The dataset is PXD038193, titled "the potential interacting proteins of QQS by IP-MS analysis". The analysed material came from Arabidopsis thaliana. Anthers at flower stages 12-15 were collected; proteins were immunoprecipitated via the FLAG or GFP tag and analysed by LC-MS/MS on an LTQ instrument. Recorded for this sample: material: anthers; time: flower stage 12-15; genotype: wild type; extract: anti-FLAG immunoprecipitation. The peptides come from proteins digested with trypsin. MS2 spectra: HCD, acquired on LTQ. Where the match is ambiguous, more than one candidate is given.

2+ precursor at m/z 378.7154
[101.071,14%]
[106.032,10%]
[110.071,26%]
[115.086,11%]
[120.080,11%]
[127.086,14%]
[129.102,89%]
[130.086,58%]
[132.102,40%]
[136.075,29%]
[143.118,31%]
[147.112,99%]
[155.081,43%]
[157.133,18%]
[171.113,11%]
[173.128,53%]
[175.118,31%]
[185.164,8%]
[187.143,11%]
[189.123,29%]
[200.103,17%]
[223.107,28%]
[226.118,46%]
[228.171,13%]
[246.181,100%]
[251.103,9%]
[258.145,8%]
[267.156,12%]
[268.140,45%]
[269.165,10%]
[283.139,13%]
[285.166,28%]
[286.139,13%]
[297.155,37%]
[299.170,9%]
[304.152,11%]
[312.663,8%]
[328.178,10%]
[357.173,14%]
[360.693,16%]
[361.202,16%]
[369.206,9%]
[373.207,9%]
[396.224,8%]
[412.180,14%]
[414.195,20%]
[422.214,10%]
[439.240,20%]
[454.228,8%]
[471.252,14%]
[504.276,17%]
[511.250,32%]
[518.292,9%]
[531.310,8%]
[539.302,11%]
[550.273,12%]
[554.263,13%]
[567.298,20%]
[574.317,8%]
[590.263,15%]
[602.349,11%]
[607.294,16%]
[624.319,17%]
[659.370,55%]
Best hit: PGAAVDVK (0.99)
Mods: none
Calculated mass: 755.4178 Da
Error: -2.0 ppm
Share of listed intensity explained: 46%
Bond coverage: 7 of 7
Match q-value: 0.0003
Residues the ladder does not order: none
Annotated peaks:
127.09 a2
129.10 y1-H2O
130.09 y1-NH3
147.11 y1
155.08 b2
200.10 GAA internal
226.12 b3
228.17 y2-H2O
246.18 y2
286.14 AVD internal
297.16 b4
299.17 GAAV internal
357.17 AAVD internal
396.22 b5
511.25 b6
531.31 y5
602.35 y6
659.37 y7